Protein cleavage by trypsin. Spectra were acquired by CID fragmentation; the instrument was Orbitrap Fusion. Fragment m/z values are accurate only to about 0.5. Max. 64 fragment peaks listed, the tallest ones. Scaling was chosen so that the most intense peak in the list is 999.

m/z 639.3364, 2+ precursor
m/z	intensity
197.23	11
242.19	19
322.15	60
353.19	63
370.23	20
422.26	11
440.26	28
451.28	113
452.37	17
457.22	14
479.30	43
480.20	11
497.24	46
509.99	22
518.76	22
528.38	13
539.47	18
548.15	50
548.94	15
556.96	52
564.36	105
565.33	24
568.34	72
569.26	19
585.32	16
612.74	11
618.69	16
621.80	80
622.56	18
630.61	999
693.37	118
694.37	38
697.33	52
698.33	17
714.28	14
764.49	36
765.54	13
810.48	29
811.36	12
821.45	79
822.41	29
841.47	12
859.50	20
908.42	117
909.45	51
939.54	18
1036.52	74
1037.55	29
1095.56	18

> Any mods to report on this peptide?
The answer is no.

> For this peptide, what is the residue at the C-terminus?
Phenylalanine, F.

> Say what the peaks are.
* 322.15 = y2
* 353.19 = b3-NH3
* 440.26 = b4-NH3
* 451.28 = y3
* 452.37 = y3+i
* 497.24 = b5-NH3
* 518.76 = y9^2
* 556.96 = b10^2
* 564.36 = y4
* 565.33 = y4+i
* 568.34 = b6-NH3
* 569.26 = b6-NH3+i
* 585.32 = b6
* 630.61 = precursor-H2O^2
* 693.37 = y5
* 694.37 = y5+i
* 697.33 = b7-NH3
* 698.33 = b7-NH3+i
* 764.49 = y6
* 765.54 = y6+i
* 810.48 = b8-NH3
* 811.36 = b8-NH3+i
* 821.45 = y7
* 822.41 = y7+i
* 908.42 = y8
* 909.45 = y8+i
* 1036.52 = y9
* 1037.55 = y9+i

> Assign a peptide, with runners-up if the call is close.
QLQSGAEIERF
Estimated confidence: secure
Alternatives: nothing close

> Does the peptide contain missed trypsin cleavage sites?
1 missed, following R10.

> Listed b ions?
b6 and b10.

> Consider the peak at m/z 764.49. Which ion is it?
m/z 764.49 is identified as y6, representing the last 6 residues (AEIERF), charge 1+.